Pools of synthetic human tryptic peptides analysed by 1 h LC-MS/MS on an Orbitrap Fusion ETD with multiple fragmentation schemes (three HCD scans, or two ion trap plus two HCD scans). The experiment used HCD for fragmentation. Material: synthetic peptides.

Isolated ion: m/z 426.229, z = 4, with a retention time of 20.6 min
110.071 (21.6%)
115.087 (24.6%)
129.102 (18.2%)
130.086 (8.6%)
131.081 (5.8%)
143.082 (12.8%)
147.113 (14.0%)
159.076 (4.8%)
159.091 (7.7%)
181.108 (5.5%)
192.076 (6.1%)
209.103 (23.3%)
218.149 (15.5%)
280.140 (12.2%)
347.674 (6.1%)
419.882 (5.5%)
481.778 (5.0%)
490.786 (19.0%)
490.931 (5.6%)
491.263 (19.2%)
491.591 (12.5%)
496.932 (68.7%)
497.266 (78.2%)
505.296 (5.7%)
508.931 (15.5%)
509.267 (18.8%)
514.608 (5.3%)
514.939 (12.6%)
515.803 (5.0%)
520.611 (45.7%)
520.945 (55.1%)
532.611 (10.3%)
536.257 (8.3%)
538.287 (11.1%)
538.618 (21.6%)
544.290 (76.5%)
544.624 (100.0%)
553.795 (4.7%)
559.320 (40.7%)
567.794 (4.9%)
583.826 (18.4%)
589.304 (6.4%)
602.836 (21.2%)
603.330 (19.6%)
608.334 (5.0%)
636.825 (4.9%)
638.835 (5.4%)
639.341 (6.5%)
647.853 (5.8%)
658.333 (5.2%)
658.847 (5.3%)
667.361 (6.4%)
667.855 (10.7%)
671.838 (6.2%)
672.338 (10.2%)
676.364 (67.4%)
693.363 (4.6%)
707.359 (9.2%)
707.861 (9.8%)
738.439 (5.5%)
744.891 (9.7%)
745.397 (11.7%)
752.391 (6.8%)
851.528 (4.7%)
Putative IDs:
1. AAAHGQWELQRVHAK | 0.99
Mods: none
Molecular formula: C75H116N26O20
Monoisotopic mass: 1700.8859 Da
Order taken from the database: Q10-H13
Ion assignments:
  147.113 y1 +K
  218.149 y2 +A
  738.439 y6
  851.528 y7 +L
  490.786 y8++ +E
  583.826 y9++ +W
  647.853 y10++ +Q
  676.364 y11++ +G
  744.891 y12++ +H
  496.932 y12+++
  520.611 y13+++ +A
  544.290 y14+++ +A
  143.082 b2 +AA
  536.257 b6
  129.102 y1-H2O
  130.086 y1-NH3
  481.778 y8-H2O++
  639.341 y10-NH3++
  667.361 y11-H2O++
  667.855 y11-NH3++
  115.087 a2
  181.108 internal AH-CO
  209.103 internal AH
  280.140 internal AAH
  110.071 H immonium
  159.091 W immonium
  497.266 y12+++ iso1
  520.945 y13+++ iso1
  544.624 y14+++ iso1
  745.397 y12++ iso1